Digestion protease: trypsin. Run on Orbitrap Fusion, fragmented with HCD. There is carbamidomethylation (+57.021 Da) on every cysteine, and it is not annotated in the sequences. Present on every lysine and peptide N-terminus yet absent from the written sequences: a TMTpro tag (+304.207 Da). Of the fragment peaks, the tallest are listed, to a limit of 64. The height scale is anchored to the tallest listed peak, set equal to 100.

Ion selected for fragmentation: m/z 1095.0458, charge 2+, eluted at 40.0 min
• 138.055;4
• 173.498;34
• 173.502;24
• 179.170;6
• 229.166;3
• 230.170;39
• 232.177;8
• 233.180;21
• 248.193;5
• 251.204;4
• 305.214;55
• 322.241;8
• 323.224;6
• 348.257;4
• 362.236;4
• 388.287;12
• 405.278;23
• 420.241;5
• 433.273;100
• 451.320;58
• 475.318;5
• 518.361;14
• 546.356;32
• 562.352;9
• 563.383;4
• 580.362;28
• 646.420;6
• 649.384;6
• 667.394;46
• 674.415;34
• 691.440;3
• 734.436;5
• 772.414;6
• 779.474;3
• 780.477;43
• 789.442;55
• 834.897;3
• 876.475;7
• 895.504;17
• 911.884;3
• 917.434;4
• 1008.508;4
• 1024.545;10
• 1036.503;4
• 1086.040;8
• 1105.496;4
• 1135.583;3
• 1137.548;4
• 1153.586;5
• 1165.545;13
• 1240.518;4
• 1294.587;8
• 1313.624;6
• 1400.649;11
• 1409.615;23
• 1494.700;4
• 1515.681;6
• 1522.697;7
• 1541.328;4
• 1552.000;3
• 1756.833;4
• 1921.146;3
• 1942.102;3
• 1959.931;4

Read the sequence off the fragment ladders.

Precursor at m/z 1095.0458 and 2+, hence neutral mass 2188.077 Da.

y ladder, read from the C-terminal end, beginning with water plus a proton (19.018):
y1 451.320: +432.302 = K(+304.21)
y2 580.362: +129.042 = E
y3 667.394: +87.032 = S
y4 780.477: +113.083 = L/I
y5 895.504: +115.027 = D
y6 1024.545: +129.041 = E
y7 1153.586: +129.041 = E
y8 1313.624: +160.038 = C(+57.02)
y9 1400.649: +87.025 = S
y10 1515.681: +115.032 = D
y12 1756.833: +241.152 = possibly L/I + Q (order not shown)
The whole peptide (MH+) lies 432.25 above the last y ion, matching Q with the terminal +304.21

Reading the b ions from the N-terminus, with a proton (1.007) as the start:
b1 433.273: +432.266 = Q with the terminal +304.21
b2 546.356: +113.083 = L/I
b3 674.415: +128.059 = Q
b4 789.442: +115.027 = D
b5 876.475: +87.033 = S
b6 1036.503: +160.028 = C(+57.02)
b7 1165.545: +129.042 = E
b8 1294.587: +129.042 = E
b9 1409.615: +115.028 = D
b10 1522.697: +113.082 = L/I
The whole peptide (MH+ - H2O) lies 648.38 above the last b ion, matching an open gap

We match the spectrum to QLQDSCEEDLSEK, calculated mass 2188.081 Da. The mass differences alone cannot distinguish L from I.

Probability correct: 0.99
Annotated peaks: 305.21 cleaved tag | 405.28 a1 | 433.27 b1 | 451.32 y1 | 518.36 a2 | 546.36 b2 | 562.35 y2-H2O | 580.36 y2 | 646.42 a3 | 649.38 y3-H2O | 667.39 y3 | 674.42 b3 | 772.41 b4-NH3 | 780.48 y4 | 789.44 b4 | 876.48 b5 | 895.50 y5 | 1008.51 a6 | 1024.55 y6 | 1036.50 b6 | 1086.04 precursor-H2O++ | 1135.58 y7-H2O | 1137.55 a7 | 1153.59 y7 | 1165.55 b7 | 1294.59 b8 | 1313.62 y8 | 1400.65 y9 | 1409.62 b9 | 1494.70 a10 | 1515.68 y10 | 1522.70 b10 | 1756.83 y12